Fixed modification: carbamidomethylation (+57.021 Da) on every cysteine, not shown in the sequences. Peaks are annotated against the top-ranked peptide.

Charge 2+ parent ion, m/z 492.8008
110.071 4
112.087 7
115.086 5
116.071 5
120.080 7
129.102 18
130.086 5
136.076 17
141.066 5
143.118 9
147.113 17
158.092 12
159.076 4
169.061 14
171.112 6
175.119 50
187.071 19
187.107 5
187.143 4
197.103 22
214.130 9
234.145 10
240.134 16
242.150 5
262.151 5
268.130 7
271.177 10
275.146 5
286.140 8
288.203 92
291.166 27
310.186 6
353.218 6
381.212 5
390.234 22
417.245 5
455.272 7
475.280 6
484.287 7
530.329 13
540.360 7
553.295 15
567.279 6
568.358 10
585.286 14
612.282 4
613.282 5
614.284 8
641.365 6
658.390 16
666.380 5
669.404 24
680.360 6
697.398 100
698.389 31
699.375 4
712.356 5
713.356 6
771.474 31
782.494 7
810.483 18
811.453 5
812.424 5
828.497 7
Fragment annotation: 175.119 [y1 +R] | 288.203 [y2 +I] | 417.245 [y3 +E] | 530.329 [y4 +L] | 658.390 [y5 +Q] | 771.474 [y6 +L] | 214.130 [b2 +GR] | 455.272 [b4 +LQ] | 568.358 [b5 +L] | 697.398 [b6 +E] | 810.483 [b7 +I] | 158.092 [y1-NH3] | 271.177 [y2-NH3] | 641.365 [y5-NH3] | 197.103 [b2-NH3] | 310.186 [b3-NH3] | 540.360 [a5] | 669.404 [a6] | 484.287 [precursor-NH3²⁺] | 242.150 [int LQ] | 112.087 [R-NH3 immonium]
Leading candidate: GRLQLEIR
P(correct): 0.99
PTMs: none
Chemical formula: C42H77N15O12
Observed mass: 983.587 Da

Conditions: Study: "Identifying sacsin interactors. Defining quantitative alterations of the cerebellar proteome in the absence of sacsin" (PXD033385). The study covers Homo sapiens and Mus musculus. Experimental condition: strain: C57BL/6; material: cerebellum; genotype: Sacs knockout; extract: whole tissue lysate (8 M urea); method: Orbitrap Exploris 480. Proteins were cut into peptides with trypsin. Dissociation method: HCD.